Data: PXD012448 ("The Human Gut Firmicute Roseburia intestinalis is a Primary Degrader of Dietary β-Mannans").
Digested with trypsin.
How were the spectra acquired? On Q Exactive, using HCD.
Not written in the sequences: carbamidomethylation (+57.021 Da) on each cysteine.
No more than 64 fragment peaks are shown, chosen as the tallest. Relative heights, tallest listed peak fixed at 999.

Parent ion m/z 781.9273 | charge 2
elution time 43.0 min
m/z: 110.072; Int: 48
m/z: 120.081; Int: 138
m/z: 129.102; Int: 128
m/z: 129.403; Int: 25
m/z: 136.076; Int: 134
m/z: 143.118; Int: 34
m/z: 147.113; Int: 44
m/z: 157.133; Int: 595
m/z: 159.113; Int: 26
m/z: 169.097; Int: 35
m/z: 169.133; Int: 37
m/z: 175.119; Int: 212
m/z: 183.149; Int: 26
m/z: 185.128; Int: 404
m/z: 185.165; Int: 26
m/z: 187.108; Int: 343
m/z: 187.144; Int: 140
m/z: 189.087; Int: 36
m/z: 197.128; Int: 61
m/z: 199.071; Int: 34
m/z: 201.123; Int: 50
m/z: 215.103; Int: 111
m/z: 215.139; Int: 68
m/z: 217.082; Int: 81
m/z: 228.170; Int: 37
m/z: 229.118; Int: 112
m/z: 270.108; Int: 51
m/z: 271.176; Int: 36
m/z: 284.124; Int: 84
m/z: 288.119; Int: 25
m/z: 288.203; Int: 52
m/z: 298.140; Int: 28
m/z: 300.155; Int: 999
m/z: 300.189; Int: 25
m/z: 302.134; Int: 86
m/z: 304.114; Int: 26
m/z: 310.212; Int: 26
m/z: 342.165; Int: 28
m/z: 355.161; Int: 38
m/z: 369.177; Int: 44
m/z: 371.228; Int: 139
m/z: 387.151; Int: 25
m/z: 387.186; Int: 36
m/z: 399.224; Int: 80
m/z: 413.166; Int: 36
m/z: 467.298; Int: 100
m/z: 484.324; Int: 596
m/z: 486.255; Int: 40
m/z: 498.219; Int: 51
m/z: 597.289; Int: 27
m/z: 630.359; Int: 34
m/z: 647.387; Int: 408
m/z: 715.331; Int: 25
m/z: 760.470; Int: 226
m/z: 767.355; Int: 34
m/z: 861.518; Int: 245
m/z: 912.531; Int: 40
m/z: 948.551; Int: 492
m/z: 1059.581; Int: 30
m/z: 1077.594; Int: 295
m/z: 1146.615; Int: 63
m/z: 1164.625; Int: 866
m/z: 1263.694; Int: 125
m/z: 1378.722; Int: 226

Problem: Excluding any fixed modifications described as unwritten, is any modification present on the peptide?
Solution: No, there is none to report.

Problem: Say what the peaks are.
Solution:
175.119 → y1
288.203 → y2
484.324 → y4
647.387 → y5
760.470 → y6
861.518 → y7
948.551 → y8
1077.594 → y9
1164.625 → y10
1263.694 → y11
1378.722 → y12
185.128 → b2
300.155 → b3
399.224 → b4
486.255 → b5
271.176 → y2-17
467.298 → y4-17
630.359 → y5-17
1059.581 → y9-18
1146.615 → y10-18
597.289 → b6-18
157.133 → a2
371.228 → a4
159.113 → int. VS-28
169.097 → int. VS-18
169.133 → int. PV-28
187.108 → int. VS
187.144 → int. TL-28
189.087 → int. ST
197.128 → int. PV
199.071 → int. SE-18
201.123 → int. ID-28
215.103 → int. DV
215.139 → int. TL
217.082 → int. SE
229.118 → int. ID
284.124 → int. DVS-18
302.134 → int. DVS
304.114 → int. SES
310.212 → int. PVL
136.076 → imm Y

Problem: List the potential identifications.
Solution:
1. AIDVSESTLYPVLR: 99%

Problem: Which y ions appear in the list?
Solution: y1, y2, y4, y5, y6, y7, y8, y9, y10, y11 and y12.

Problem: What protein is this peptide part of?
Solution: Transcriptional regulator, PadR family (RIL182_01084, C7G6H6), residues 37 to 50.

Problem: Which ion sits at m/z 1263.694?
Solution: Assignment for m/z 1263.694: y11, i.e. the last 11 residues (VSESTLYPVLR), charge 1+.

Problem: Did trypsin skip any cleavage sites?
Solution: No missed cleavages.